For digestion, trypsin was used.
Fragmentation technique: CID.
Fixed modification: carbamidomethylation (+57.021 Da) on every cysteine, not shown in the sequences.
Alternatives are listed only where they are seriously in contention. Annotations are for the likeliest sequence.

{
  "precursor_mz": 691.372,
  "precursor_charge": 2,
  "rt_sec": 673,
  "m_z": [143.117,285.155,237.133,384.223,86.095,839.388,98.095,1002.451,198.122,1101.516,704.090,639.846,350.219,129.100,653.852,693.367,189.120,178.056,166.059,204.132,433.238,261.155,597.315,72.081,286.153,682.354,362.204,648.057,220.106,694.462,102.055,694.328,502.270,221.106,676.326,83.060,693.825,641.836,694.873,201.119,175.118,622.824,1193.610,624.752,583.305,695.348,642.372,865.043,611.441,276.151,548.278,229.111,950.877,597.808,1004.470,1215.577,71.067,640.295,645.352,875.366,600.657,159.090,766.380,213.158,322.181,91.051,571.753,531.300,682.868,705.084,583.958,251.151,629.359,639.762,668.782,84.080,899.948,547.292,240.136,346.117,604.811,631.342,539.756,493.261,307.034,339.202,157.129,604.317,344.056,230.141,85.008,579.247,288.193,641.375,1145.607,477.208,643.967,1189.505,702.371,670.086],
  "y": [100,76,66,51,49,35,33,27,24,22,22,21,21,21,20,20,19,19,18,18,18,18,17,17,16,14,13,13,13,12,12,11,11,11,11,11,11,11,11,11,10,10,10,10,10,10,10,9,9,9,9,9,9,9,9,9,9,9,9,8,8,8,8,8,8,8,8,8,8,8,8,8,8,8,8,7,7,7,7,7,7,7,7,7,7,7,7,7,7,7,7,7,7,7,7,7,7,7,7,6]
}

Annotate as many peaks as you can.
72.081 V immonium | 84.080 K-NH3 immonium | 86.095 L/I immonium | 102.055 E immonium | 189.120 y2 | 237.133 b2 | 288.193 y3 | 350.219 b3 | 597.315 b11(2+) | 641.836 y12(2+) | 645.352 b12-NH3(2+) | 653.852 b12(2+) | 682.354 precursor-H2O(2+) | 682.868 precursor-NH3(2+) | 766.380 b7 | 1145.607 y11 | 1193.610 b11

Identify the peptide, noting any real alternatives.
VHLSAEEKEAVLG
Assignment confidence: 0.99

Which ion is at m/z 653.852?
Peak at m/z 653.852, assigned b12(2+): the first 12 residues (VHLSAEEKEAVL), charge 2+.

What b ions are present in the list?
b2, b3, b7, b11 and b12.

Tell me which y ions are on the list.
y2, y3, y11 and y12.

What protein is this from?
Hemoglobin subunit beta (HBB, P02067), residues 2 to 14 (not unique: other genes encoding it, 9).